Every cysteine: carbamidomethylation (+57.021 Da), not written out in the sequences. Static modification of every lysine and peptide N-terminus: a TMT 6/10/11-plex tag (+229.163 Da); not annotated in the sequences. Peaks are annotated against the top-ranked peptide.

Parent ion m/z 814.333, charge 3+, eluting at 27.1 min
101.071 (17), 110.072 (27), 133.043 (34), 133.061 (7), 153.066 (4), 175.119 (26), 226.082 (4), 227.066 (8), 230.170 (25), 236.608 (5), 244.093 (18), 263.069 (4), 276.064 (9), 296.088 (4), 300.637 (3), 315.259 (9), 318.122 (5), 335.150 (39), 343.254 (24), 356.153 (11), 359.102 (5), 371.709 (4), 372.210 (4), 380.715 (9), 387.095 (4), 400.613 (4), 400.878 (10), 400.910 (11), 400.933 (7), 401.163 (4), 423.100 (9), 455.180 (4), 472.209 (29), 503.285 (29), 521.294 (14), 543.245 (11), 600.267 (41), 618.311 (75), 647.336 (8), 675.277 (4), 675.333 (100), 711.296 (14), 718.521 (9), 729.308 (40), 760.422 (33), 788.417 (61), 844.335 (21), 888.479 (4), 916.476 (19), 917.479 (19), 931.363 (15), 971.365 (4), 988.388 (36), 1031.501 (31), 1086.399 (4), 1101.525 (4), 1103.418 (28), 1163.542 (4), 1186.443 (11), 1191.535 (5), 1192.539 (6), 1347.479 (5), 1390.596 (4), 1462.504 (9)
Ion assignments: 175.119 -> y1 +R, 335.150 -> y2 +C, 472.209 -> y3 +H, 236.608 -> y3++, 543.245 -> y4 +A, 600.267 -> y5 +G, 300.637 -> y5++, 729.308 -> y6 +E, 844.335 -> y7 +D, 931.363 -> y8 +S, 988.388 -> y9 +G, 1103.418 -> y10 +D, 343.254 -> b1 +L, 503.285 -> b2 +C, 618.311 -> b3 +N(+0.98), 675.333 -> b4 +G, 788.417 -> b5 +I, 916.476 -> b6 +Q, 1031.501 -> b7 +D, 1191.535 -> b8 +C, 318.122 -> y2-NH3, 455.180 -> y3-NH3, 711.296 -> y6-H2O, 356.153 -> y6-H2O++, 971.365 -> y9-NH3, 1086.399 -> y10-NH3, 315.259 -> a1, 647.336 -> a4, 760.422 -> a5, 888.479 -> a6, 1163.542 -> a8, 244.093 -> internal QD, 263.069 -> internal M(+15.99)D, 276.064 -> internal CN(+0.98), 423.100 -> internal DCM(+15.99), 101.071 -> Q immonium, 110.072 -> H immonium, 133.043 -> C(cam) immonium, 230.170 -> intact tag, 917.479 -> b6 isotope, 1192.539 -> b8 isotope
Best candidate: LCN(+0.98)GIQDCM(+15.99)DGSDEGAHCR
Certainty: 99%
PTMs: deamidation on N3 and oxidation on M9
Formula: C90[13C]4H150N29[15N]O38S4
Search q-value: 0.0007
From protein: Prolow-density lipoprotein receptor-related protein 1 (Lrp1, G3V928)
Protein positions: 92-110
Observed mass: 2439.977 Da
Stretches of unproven order: none

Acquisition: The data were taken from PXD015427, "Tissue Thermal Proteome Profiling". Taxonomy: Rattus norvegicus. The digestion used trypsin. Instrument = Q Exactive; fragmentation = HCD.